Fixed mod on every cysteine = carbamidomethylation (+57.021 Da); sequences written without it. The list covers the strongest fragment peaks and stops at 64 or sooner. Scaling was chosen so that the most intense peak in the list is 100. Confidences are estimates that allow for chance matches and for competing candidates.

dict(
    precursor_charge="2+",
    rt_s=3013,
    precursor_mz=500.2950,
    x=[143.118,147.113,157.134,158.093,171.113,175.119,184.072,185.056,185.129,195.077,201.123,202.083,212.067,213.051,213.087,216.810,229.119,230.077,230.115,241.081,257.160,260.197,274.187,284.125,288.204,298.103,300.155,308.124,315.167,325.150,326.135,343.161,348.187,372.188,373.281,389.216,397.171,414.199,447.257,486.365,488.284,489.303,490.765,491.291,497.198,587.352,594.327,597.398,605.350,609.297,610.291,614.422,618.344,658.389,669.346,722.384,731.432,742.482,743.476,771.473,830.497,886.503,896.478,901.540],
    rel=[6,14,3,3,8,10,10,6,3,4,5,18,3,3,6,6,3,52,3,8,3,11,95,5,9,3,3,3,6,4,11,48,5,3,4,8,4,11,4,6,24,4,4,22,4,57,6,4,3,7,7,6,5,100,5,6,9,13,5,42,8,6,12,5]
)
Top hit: QEGAQLLLK
Confidence in the match: firm, 99%
Close rivals: none found
Precursor mass error: -0.6 ppm
Intensity explained: 14%
Backbone bonds with an ion: 6 of 8
Protein: Ferritin (LOC107132075, A0ABI0NQL6)
Protein's organism: Bos taurus
Order taken from the database: Q1-E2, G3-A4
Assignments: {"precursor-18^2": 491.291, "y1": 147.113, "y7": 742.482, "y2": 260.197, "b2-17": 241.081, "b6-18": 609.297, "b7-18": 722.384, "y5": 614.422, "y4": 486.365, "y5-17": 597.398, "y3": 373.281, "b5-17": 497.198, "b3-17": 298.103, "a2": 230.115}
Another precursor seems to contribute: NDLAVVDVR (2+), giving y1 175.119, b2 230.077, y2 274.187, b3 343.161, y3 389.216, b4 414.199, y4 488.284, y5 587.352, y6 658.389, y7 771.473, y8 886.503

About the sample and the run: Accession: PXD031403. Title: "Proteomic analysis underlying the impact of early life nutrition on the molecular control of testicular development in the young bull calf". The sample was taken from Bos taurus. Sample details: material: testes parenchyma. The protease here was trypsin. Instrument: Q Exactive (fragmentation by HCD).